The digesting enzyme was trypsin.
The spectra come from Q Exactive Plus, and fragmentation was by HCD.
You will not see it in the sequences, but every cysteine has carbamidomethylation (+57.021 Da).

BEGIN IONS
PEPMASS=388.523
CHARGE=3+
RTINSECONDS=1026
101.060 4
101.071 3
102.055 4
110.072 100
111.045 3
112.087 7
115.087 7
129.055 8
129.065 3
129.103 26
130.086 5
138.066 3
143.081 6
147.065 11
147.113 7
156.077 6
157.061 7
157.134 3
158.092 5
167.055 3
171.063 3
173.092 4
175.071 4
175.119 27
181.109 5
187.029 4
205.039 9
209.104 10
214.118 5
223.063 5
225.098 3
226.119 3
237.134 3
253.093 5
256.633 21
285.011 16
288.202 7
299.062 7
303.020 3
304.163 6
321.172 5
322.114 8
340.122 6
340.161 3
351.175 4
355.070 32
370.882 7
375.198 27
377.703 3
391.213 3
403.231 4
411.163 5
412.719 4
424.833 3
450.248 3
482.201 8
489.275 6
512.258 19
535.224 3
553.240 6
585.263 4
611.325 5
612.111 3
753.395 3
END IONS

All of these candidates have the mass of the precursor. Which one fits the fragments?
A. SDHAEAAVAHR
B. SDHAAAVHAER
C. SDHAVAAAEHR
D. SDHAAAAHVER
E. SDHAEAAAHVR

B
Matched b and y ions stand at 5 for A, 12 for B, 7 for C, 10 for D and 5 for E.

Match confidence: almost certain
Peak labels: {"102.055": "imm E", "110.072": "imm H", "112.087": "imm R-NH3", "115.087": "int AA-CO", "143.081": "int AA", "158.092": "y1-NH3", "175.071": "a2", "175.119": "y1", "181.109": "int HA-CO", "209.104": "int HA", "214.118": "int AAA", "225.098": "int DH-CO", "237.134": "int VH", "253.093": "int DH", "256.633": "y4²⁺", "304.163": "y2", "321.172": "y9³⁺", "322.114": "b3-H2O", "340.122": "b3", "351.175": "int HAAA", "375.198": "y3", "411.163": "b4", "412.719": "y8²⁺", "482.201": "b5", "512.258": "y4", "535.224": "b6-H2O", "553.240": "b6", "611.325": "y5", "753.395": "y7"}